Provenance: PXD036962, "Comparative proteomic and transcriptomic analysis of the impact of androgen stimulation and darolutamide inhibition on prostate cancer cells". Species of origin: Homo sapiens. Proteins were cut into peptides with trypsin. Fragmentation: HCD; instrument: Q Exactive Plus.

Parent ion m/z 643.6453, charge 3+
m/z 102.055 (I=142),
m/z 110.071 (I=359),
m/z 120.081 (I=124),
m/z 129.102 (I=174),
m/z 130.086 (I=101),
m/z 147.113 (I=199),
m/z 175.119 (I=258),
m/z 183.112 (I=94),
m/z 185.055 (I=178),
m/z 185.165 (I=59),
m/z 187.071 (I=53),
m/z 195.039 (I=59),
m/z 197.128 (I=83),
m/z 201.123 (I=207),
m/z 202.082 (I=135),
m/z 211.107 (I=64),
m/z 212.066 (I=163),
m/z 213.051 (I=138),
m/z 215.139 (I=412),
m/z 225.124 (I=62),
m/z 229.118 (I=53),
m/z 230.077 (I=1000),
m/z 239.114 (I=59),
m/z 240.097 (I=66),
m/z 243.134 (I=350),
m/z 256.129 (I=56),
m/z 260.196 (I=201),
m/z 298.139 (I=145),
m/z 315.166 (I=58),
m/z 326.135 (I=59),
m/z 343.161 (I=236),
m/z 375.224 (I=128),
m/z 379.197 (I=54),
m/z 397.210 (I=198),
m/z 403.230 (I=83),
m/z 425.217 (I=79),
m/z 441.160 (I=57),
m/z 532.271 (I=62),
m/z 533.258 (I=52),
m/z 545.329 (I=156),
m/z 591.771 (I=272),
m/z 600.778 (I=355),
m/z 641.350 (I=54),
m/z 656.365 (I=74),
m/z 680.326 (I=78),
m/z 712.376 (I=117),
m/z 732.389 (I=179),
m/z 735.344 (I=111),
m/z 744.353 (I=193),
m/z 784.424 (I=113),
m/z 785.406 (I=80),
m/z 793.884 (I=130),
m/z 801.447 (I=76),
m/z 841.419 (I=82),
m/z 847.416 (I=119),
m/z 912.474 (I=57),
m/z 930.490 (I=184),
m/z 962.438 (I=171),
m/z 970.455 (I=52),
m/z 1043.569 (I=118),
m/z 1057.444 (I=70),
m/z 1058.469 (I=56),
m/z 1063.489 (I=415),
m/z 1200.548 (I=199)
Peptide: DNLVSSIHTDDSLEVER
Match probability: 0.99
Elemental formula: C79H129N23O33
Calculated mass: 1927.9123 Da
Protein: Zinc finger MYM-type protein 4 (ZMYM4, Q5VZL5)
Location: 99-115
Organism: Homo sapiens
Residues whose order the peaks leave open: D1-N2, S5-I7, S12-L13, V15-E16
Ion assignments: 175.12 (y1 +R), 403.23 (y3 +VE), 532.27 (y4 +E), 732.39 (y6 +SL), 847.42 (y7 +D), 962.44 (y8 +D), 1063.49 (y9 +T), 1200.55 (y10 +H), 600.78 (y10^2), 744.35 (y13^2 +SSI), 793.88 (y14^2 +V), 230.08 (b2 +DN), 343.16 (b3 +L), 591.77 (y10-H2O^2), 735.34 (y13-H2O^2), 841.42 (y15-H2O^2), 212.07 (b2-H2O), 213.05 (b2-NH3), 326.14 (b3-NH3), 202.08 (a2), 315.17 (a3), 183.11 (internal SI-H2O), 201.12 (internal SI), 211.11 (internal EV-H2O), 229.12 (internal EV), 239.11 (internal HT), 425.22 (internal SSIH), 102.06 (imm(E)), 110.07 (imm(H))
Likely co-fragmented peptide: ELLEQQGIDIK, 2+, precursor 643.35. Ions: 147.11 (y1), 243.13 (b2), 260.20 (y2), 375.22 (y3), 545.33 (y5), 801.45 (y7), 930.49 (y8), 1043.57 (y9)